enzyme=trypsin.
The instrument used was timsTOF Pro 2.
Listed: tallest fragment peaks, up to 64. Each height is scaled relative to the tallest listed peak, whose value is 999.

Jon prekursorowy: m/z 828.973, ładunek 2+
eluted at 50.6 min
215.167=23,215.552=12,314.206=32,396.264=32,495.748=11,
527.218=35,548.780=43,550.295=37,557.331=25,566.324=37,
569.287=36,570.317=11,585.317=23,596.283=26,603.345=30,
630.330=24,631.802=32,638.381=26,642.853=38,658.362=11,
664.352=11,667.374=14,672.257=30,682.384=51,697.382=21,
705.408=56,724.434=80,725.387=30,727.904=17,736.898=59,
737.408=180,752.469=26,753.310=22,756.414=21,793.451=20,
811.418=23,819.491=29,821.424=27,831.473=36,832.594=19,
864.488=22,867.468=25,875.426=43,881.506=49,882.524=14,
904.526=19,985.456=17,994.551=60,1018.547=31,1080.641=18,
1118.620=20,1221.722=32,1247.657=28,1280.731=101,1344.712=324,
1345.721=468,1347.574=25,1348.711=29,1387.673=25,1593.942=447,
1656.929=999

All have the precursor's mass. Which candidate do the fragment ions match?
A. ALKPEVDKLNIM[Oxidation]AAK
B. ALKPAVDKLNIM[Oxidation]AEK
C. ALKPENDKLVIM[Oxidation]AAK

Candidate A, ALKPEVDKLNIM[Oxidation]AAK.

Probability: 99%
What each peak is: 904.53 [y8]; 1118.62 [y10]; 1247.66 [y11]; 1344.71 [y12]; 793.45 [y14^2]; 638.38 [b6]; 881.51 [b8]; 1221.72 [b11]; 664.35 [y12-17^2]; 727.90 [y13-18^2]; 864.49 [b8-17]; 1656.93 [p]; 1345.72 [y12 iso1]